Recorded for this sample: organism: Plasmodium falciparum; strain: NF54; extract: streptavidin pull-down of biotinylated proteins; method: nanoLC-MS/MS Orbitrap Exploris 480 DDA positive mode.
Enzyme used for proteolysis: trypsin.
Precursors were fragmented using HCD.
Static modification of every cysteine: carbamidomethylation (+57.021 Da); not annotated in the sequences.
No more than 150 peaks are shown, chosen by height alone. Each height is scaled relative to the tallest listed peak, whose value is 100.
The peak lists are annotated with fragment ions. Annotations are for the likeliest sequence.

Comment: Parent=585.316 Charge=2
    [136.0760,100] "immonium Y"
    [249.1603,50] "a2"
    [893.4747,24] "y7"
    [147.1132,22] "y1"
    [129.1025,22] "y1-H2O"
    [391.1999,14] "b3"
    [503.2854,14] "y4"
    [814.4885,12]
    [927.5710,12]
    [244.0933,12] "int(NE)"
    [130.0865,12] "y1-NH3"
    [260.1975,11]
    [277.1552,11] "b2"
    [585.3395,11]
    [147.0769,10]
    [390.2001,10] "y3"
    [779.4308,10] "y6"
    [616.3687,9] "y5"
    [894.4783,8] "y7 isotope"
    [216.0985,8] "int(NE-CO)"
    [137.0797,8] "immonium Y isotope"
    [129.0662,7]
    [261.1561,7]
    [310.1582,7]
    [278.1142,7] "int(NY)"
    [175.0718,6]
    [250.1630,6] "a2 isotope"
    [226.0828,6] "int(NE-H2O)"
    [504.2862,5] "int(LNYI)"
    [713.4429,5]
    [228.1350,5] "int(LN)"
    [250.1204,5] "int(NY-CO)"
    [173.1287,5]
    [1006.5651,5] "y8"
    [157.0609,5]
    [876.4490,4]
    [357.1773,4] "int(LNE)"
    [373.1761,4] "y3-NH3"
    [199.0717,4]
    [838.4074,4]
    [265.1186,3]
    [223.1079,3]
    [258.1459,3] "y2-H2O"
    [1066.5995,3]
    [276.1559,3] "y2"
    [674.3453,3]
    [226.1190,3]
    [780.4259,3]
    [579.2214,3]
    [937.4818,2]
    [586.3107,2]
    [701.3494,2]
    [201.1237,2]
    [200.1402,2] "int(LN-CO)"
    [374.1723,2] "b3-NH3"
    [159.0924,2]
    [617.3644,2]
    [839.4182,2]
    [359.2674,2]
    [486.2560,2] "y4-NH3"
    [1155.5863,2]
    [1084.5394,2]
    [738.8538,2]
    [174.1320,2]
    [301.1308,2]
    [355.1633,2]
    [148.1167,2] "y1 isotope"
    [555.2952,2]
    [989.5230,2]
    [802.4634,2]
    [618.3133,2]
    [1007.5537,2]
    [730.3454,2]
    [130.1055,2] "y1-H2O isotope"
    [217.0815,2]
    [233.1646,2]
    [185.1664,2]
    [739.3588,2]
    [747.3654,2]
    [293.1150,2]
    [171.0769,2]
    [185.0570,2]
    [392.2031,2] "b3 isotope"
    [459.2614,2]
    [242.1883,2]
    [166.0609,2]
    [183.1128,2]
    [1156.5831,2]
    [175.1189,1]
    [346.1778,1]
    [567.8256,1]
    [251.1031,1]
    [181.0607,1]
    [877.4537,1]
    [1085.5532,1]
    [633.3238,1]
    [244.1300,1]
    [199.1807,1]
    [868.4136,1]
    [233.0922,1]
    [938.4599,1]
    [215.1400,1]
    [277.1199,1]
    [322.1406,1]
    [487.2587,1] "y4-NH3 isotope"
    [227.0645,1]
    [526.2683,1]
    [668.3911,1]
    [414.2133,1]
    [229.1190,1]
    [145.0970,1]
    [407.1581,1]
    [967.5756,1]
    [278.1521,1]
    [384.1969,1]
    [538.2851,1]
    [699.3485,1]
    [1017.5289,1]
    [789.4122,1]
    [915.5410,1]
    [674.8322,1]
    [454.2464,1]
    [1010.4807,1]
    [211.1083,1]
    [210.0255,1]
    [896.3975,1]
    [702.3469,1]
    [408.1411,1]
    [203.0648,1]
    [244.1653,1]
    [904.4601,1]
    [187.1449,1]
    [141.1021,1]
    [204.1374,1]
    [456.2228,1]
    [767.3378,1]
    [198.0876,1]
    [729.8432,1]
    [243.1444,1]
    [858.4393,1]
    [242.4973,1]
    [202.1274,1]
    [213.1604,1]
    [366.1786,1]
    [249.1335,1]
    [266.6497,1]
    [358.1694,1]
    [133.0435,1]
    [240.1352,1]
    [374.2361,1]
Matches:
1. YLNYILNEK (confidence 99%)
Share of listed intensity explained: 61%
Likely co-fragmented peptide: SSSSSYAFVHYYDLK/3 at m/z 585.28, with 175.0718 [b2]; 260.1975 [y2]; 538.2851 [y4]; 701.3494 [y5]; 838.4074 [y6]; 937.4818 [y7]; 1155.5863 [y9]